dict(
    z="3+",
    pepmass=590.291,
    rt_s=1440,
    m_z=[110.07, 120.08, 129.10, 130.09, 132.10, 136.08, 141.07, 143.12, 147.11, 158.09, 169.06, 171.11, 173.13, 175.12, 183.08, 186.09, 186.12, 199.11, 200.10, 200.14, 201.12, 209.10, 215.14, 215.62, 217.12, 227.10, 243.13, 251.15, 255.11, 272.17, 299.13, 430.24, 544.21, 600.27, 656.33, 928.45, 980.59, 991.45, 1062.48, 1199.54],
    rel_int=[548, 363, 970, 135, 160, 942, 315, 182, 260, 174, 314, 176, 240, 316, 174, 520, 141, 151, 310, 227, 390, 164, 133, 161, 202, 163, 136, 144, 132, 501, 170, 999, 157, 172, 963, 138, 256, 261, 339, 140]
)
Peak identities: {"imm(H)": 110.07, "imm(Y)": 136.08, "a2": 158.09, "b2-NH3": 169.06, "y1": 175.12, "b2": 186.09, "int. PE-CO": 199.11, "int. HA": 209.10, "y4^2": 215.62, "int. PE": 227.10, "int. LH": 251.15, "b3-H2O": 255.11, "y4": 430.24, "y11^2": 600.27, "y6": 656.33, "y9": 991.45, "y10": 1062.48, "y11": 1199.54}
Potential peptides: {"ANSAILHAGYDPEPGTR": "very likely"}
Bond coverage: 7 of 16
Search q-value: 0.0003
Measured neutral mass: 1767.851 Da
Residues whose order the peaks leave open: A1-N2, S3-L6, G9-D11, P12-E13, P14-T16

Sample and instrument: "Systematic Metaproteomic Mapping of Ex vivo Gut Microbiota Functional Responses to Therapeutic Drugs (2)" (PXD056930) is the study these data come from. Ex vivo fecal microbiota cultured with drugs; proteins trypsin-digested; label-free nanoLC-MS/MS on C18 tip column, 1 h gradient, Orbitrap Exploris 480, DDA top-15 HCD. Sample conditions: organism: human gut metagenome; material: feces (ex vivo cultured gut microbiota). The enzyme used for digestion was trypsin. Instrument: Orbitrap Exploris 480, HCD.